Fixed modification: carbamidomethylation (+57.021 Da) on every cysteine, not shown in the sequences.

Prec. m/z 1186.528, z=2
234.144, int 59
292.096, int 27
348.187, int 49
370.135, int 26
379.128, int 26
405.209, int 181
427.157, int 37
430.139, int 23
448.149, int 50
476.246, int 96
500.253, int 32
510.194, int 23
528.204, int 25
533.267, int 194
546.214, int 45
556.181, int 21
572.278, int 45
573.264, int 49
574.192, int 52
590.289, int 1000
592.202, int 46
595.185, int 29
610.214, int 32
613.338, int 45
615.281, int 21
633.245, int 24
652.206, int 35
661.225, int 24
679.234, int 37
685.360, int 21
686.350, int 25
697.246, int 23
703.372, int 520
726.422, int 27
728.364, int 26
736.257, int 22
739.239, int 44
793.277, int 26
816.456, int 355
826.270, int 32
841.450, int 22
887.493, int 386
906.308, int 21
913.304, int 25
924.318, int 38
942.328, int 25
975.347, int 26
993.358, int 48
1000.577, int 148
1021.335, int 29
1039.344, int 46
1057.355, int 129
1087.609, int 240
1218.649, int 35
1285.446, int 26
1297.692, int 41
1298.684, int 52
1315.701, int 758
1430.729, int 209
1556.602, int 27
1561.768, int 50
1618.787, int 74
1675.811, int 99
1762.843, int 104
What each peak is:
mz,ion
234.14,y2 +SK
348.19,y3 +N
405.21,y4 +G
476.25,y5 +A
533.27,y6 +G
590.29,y7 +G
703.37,y8 +L
816.46,y9 +L
887.49,y10 +A
1000.58,y11 +L
1087.61,y12 +S
1218.65,y13 +M
1315.70,y14 +P
1430.73,y15 +D
942.33,b11
1057.36,b12 +D
1285.45,b14 +PM
1556.60,b17 +SLA
572.28,y7-H2O
573.26,y7-NH3
685.36,y8-H2O
686.35,y8-NH3
1297.69,y14-H2O
1298.68,y14-NH3
924.32,b11-H2O
993.36,b12-CH4SO
1039.34,b12-H2O
292.10,int. SGM[Oxidation]
379.13,int. SSGM[Oxidation]
500.25,int. PMSLA
613.34,int. PMSLAL
Plausible peptides:
#1 GSASSGM[Oxidation]SGGM[Oxidation]DPMSLALLGGAGNSK: very high
Mods: oxidation on M7 and oxidation on M11
Chemical formula: C93H158N28O38S3
Theoretical neutral mass: 2371.0454 Da
Share of listed intensity explained: 80%
Bond coverage: 14 of 25

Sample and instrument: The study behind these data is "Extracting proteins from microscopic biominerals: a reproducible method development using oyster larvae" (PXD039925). The sample under study is from Magallana hongkongensis. Conditions of this sample: material: larval shell; time: larva. For digestion, trypsin was used. Mass spectrometer: Orbitrap Fusion Lumos. Fragmentation method: HCD.